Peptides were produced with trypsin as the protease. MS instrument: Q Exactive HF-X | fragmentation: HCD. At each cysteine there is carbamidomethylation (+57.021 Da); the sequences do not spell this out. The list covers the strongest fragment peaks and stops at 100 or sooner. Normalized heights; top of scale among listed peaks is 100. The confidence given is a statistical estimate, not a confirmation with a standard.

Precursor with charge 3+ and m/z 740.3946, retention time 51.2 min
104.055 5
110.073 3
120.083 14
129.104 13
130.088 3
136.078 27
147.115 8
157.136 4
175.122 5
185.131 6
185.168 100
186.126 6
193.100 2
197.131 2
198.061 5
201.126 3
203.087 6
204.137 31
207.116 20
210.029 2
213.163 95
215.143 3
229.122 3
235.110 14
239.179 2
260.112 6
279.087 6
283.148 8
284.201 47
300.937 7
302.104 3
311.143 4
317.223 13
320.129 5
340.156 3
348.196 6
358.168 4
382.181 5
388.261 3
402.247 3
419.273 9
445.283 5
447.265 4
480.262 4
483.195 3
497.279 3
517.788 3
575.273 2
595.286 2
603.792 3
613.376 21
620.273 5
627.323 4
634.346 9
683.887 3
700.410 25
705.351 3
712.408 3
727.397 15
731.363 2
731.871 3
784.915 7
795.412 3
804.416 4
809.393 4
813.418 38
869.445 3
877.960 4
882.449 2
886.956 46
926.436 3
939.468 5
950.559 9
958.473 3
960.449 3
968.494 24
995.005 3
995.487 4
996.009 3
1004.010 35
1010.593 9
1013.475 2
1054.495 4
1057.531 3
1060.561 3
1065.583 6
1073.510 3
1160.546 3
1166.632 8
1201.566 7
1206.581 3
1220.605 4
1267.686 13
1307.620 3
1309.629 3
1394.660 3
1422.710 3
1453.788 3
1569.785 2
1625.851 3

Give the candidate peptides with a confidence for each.
* VLAYFGDSVTTDHISPAGAIGK, 99%

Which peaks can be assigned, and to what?
110.073: imm. H | 120.083: imm. F | 129.104: y1-H2O+ | 130.088: y1-NH3+ | 136.078: imm. Y | 147.115: y1+ | 157.136: int(LA-CO) | 185.131: int(LA) | 185.168: a2+ | 186.126: y2-H2O+ | 201.126: int(VT) | 204.137: y2+ | 207.116: int(AY-CO) | 213.163: b2+ | 235.110: int(AY) | 283.148: int(YF-CO) | 284.201: b3+ | 311.143: int(YF) | 317.223: y3+ | 320.129: int(FGD) | 348.196: int(LAY) | 382.181: int(AYF) | 388.261: y4+ | 419.273: a4+ | 445.283: y5+ | 447.265: b4+ | 483.195: int(YFGD) | 613.376: y7+ | 634.346: y13++ | 700.410: y8+ | 727.397: y15++ | 784.915: y16++ | 804.416: y17-H2O++ | 813.418: y17++ | 877.960: y18-H2O++ | 886.956: y18++ | 950.559: y10+ | 968.494: y19++ | 995.005: y20-H2O++ | 995.487: y20-NH3++ | 1004.010: y20++ | 1060.561: y21++ | 1065.583: y11+ | 1166.632: y12+ | 1267.686: y13+ | 1453.788: y15+ | 1625.851: y17+

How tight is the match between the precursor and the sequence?
The computed m/z is 740.3829; the error is therefore +15.7 ppm.